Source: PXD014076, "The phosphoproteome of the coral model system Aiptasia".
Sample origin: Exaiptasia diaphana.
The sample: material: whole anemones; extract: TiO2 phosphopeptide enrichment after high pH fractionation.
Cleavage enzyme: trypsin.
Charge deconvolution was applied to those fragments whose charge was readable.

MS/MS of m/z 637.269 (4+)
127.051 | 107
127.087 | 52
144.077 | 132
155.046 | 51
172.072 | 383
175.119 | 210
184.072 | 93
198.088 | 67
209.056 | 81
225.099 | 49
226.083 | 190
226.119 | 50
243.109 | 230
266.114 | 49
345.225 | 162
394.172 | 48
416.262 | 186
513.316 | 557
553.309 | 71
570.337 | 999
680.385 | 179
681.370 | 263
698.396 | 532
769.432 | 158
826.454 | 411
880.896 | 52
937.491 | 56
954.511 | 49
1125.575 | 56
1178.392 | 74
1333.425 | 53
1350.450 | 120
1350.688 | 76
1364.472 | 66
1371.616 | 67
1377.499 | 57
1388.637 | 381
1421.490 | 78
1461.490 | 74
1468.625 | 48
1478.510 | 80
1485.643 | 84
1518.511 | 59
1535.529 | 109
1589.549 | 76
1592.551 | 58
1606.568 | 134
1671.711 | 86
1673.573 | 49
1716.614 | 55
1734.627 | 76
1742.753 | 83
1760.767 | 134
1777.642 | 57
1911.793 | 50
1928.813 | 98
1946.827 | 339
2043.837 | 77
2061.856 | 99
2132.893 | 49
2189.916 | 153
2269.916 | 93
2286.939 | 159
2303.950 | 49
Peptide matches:
1. NGANGADGEAGEDGPAGNQGAQGPAGLR + a calcium ion in place of two protons (+37.947 Da) (site open)	very likely, 90%
Peak annotations:
| m/z | ion |
|---|---|
| 144.077 | a2 |
| 155.046 | b2-NH3 |
| 172.072 | b2 |
| 175.119 | y1 |
| 225.099 | b3-H2O |
| 226.083 | b3-NH3 |
| 226.119 | int GPA |
| 243.109 | b3 |
| 345.225 | y3 |
| 416.262 | y4 |
| 513.316 | y5 |
| 553.309 | y6-NH3 |
| 570.337 | y6 |
| 681.370 | y7-NH3 |
| 698.396 | y7 |
| 769.432 | y8 |
| 826.454 | y9 |
| 937.491 | y10-NH3 |
| 954.511 | y10 |
| 1125.575 | y12 |
| 1333.425 | b15-NH3 |
| 1350.450 | b15 |
| 1350.688 | y15 |
| 1421.490 | b16 |
| 1461.490 | b17-NH3 |
| 1478.510 | b17 |
| 1485.643 | y16-H2O |
| 1592.551 | b18 |
| 1671.711 | y18-H2O |
| 1742.753 | y19-H2O |
| 1760.767 | y19 |
| 1777.642 | b20 |
| 1928.813 | y21-H2O |
| 1946.827 | y21 |
| 2043.837 | y22-H2O |
| 2061.856 | y22 |
| 2132.893 | y23 |
| 2189.916 | y24 |
| 2286.939 | y25-NH3 |
| 2303.950 | y25 |